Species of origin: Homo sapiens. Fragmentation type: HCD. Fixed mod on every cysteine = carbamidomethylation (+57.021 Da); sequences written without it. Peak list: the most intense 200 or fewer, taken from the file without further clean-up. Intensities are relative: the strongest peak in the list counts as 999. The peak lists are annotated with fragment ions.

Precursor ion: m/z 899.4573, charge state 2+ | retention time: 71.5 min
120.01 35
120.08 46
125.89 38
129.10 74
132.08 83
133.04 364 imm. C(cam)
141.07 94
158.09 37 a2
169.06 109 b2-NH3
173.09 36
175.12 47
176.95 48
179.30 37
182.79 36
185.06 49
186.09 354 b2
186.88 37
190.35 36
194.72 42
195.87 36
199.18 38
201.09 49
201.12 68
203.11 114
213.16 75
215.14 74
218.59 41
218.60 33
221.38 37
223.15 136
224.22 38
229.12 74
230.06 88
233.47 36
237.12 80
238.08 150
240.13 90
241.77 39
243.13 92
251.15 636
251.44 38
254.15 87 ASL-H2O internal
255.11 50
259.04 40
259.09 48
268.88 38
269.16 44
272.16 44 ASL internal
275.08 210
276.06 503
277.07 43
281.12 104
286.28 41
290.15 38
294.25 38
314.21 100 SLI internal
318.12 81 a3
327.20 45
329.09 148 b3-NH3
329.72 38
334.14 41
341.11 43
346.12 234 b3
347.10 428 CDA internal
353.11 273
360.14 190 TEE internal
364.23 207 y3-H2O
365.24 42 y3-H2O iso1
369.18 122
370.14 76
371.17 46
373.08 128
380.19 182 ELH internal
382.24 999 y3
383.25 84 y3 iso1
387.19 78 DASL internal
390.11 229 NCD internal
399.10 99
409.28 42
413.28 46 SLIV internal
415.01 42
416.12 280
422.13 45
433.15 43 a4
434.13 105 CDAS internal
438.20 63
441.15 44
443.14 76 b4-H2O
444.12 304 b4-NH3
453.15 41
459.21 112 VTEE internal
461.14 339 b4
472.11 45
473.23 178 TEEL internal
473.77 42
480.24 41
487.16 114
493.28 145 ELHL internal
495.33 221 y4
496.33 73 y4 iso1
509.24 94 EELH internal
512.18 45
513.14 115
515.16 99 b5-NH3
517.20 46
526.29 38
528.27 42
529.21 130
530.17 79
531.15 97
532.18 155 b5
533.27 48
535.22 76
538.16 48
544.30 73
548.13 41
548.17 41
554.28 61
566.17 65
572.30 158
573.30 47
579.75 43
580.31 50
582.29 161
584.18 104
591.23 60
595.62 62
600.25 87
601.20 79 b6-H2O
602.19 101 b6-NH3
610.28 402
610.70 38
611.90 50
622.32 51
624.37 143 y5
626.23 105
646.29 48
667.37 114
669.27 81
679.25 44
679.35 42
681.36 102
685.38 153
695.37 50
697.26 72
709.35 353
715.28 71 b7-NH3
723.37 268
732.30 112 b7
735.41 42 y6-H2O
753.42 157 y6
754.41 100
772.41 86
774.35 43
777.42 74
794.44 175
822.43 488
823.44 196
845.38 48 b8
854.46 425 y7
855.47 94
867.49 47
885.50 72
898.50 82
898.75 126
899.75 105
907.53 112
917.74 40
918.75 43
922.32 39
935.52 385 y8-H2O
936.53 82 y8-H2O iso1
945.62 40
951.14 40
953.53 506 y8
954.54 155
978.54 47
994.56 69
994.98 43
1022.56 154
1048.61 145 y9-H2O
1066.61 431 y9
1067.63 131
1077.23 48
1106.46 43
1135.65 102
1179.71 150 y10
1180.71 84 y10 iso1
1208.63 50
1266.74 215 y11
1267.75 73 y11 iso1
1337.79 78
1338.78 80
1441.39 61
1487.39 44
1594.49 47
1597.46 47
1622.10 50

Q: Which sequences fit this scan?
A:
1) ANCDASLIVTEELHLI	0.99

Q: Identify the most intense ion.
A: The peak at m/z 382.24 belongs to y3, i.e. the last 3 residues (HLI), charge 1+.

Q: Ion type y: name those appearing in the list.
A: y3, y4, y5, y6, y7, y8, y9, y10 and y11.